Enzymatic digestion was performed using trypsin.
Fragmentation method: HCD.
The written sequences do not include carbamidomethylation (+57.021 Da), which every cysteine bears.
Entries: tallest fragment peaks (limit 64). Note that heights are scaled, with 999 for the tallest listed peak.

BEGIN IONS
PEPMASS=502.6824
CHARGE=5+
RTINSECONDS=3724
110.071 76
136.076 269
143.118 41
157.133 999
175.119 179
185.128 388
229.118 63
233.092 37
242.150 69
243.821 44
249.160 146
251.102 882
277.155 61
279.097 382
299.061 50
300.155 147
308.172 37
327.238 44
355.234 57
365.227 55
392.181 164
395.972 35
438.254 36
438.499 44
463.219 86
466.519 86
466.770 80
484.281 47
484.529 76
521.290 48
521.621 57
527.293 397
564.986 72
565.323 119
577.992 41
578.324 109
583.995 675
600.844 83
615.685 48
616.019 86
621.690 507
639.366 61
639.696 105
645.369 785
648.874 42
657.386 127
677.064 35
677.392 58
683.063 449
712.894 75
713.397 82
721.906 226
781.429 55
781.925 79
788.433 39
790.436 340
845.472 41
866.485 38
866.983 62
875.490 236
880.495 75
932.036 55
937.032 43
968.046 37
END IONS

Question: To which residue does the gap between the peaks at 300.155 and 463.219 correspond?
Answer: That is a gap of 163.064, so it matches tyrosine (Y) (residue mass 163.063).

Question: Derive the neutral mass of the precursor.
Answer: 2508.376 Da, i.e. (m/z − 1.00728) × 5.

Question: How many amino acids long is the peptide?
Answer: It has 22 residues.

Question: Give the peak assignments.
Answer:
ion	m/z
y(1) +R	175.119
y(5)^2	365.227
y(5)^3	243.821
y(9)^2	565.323
y(10)^2 +A	600.844
y(11)^2 +L	657.386
y(12)^2 +E	721.906
y(13)^2 +H	790.436
y(13)^3	527.293
y(14)^3 +I	564.986
y(15)^2 +G	875.490
y(15)^3	583.995
y(16)^2 +I	932.036
y(16)^3	621.690
y(17)^3 +A	645.369
y(18)^3 +L	683.063
b(2) +AL	185.128
b(3) +D	300.155
b(4) +Y	463.219
y(8)-NH3^2	521.290
y(11)-NH3^2	648.874
y(12)-NH3^2	713.397
y(13)-H2O^2	781.429
y(13)-NH3^2	781.925
y(15)-H2O^2	866.485
y(15)-NH3^2	866.983
a(2)	157.133
int. LD	229.118
int. AIG	242.150
int. YL-CO	249.160
int. DY-CO	251.102
int. YL	277.155
int. DY	279.097
int. GIH	308.172
int. LAIG	355.234
int. LDY	392.181
imm H	110.071
imm Y	136.076

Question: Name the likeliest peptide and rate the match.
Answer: ALDYLAIGIHELAAISERRIER (secure, 99%)

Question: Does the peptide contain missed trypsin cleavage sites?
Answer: Number missed: 2, directly after R18 and R19.

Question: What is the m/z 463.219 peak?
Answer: m/z 463.219 corresponds to b(4), i.e. the first 4 residues (ALDY), charge 1+.